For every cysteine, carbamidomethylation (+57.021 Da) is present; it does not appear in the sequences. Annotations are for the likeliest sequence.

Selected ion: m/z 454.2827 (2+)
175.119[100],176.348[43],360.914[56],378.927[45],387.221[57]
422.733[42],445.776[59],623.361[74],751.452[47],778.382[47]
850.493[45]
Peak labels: y1 = 175.119; y5 = 623.361; y6 = 751.452; p-NH3++ = 445.776
Sequences that fit:
* RKPHLTR (prob. 0.98)
PTMs: none
Chemical formula: C39H70N16O9
Monoisotopic mass: 906.5512 Da
Precursor mass error: -0.4 ppm
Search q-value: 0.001
Organism: Aquifex aeolicus
Neutral mass: 906.551 Da
Order taken from the database: P3-T6

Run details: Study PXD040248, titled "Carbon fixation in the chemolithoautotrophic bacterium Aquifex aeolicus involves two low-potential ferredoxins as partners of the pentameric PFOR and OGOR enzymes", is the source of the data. Sample origin: Aquifex aeolicus. Conditions of this sample: strain: VF5; material: cells; medium: SME mineral medium with H2/CO2 and thiosulfate; time: late exponential phase; extract: soluble fraction. The protease here was trypsin. Spectra were acquired by HCD fragmentation; the instrument was Q Exactive.